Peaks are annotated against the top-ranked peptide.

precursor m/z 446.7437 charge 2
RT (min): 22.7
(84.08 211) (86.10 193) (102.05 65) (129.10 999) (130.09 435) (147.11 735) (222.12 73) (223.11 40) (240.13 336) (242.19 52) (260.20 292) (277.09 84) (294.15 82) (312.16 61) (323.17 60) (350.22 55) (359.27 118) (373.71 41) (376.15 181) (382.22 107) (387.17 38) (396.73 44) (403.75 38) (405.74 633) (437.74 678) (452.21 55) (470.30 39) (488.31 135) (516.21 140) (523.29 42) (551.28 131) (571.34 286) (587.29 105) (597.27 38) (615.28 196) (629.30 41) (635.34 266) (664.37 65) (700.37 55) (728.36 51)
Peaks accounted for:
84.08: Imm-K-NH3
86.10: Imm-L/I
102.05: a1
129.10: y1-H2O
130.09: y1-NH3
147.11: y1
240.13: b2-H2O
242.19: y2-H2O
260.20: y2
277.09: internal M(ox)E
350.22: y6-CH4SO²⁺
359.27: y3
373.71: y6-NH3²⁺
376.15: internal M(ox)EV
382.22: y6²⁺
387.17: b3-H2O
437.74: precursor-H2O²⁺
470.30: y4-H2O
488.31: y4
516.21: b4-H2O
571.34: y5-CH4SO
615.28: b5-H2O
635.34: y5
728.36: b6-H2O
Assignment: EKM(ox)EVLK
Probability correct: 0.99
Chemical formula: C38H69N9O13S; Monoisotopic mass: 891.4736 Da; Precursor error: -0.8 ppm; Intensity explained: 79%; Backbone bonds with an ion: 6 of 6; Neutral mass: 891.473 Da

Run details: Source species: Prevotella intermedia ATCC 25611 = DSM 20706. Experimental condition: strain: ATCC 25611. The digesting enzyme was trypsin. The mass spectrometer used for acquisition was Orbitrap Fusion Lumos.